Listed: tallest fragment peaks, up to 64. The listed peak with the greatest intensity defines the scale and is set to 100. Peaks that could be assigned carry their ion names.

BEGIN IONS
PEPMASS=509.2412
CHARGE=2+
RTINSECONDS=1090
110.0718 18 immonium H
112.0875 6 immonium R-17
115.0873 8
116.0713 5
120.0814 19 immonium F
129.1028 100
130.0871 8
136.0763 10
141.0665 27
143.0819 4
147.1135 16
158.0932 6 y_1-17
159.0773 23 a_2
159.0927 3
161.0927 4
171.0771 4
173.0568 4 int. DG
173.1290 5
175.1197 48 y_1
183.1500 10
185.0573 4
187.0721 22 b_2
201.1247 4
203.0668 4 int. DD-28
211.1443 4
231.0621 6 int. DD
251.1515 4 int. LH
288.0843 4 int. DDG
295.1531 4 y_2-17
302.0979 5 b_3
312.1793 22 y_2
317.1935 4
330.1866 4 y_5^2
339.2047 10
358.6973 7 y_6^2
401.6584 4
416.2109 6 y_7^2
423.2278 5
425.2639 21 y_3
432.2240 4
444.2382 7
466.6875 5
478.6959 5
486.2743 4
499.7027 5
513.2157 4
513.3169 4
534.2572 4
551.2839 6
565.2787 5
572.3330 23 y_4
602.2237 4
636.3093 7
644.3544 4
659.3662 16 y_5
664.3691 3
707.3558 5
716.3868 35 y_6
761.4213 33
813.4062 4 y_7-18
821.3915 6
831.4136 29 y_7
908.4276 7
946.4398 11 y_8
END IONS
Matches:
1) ADDGSFLHR	near certain, 99%
Mods: none
Calculated mass: 1016.4676 Da
Error: +0.3 ppm
Explained intensity: 49%
Bond coverage: 8 of 8
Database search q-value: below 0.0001

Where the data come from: Digestion was done with trypsin. How were the ions fragmented? By HCD.